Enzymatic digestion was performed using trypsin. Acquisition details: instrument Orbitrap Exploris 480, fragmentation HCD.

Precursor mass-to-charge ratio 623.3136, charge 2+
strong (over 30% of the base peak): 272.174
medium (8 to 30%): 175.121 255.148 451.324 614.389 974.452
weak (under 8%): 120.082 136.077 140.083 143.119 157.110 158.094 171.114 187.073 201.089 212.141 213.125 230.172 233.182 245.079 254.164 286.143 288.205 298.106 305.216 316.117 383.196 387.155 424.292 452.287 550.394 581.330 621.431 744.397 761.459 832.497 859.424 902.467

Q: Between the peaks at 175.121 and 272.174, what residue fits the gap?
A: A difference of 97.053 is observed; it matches proline (P), residue mass 97.053.

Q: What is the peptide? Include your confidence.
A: [TMTpro]-FEYDDPR - 99%

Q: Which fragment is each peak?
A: 175.121 = y1; 272.174 = y2; 452.287 = b1; 581.330 = b2; 744.397 = b3; 859.424 = b4; 974.452 = b5; 157.110 = y1-18; 158.094 = y1-17; 254.164 = y2-18; 255.148 = y2-17; 424.292 = a1; 120.082 = Imm-F; 136.077 = Imm-Y; 305.216 = tag ion

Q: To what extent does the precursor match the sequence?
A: The error is +10.3 ppm relative to the theoretical m/z of 623.3072.

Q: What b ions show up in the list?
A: b1, b2, b3, b4 and b5.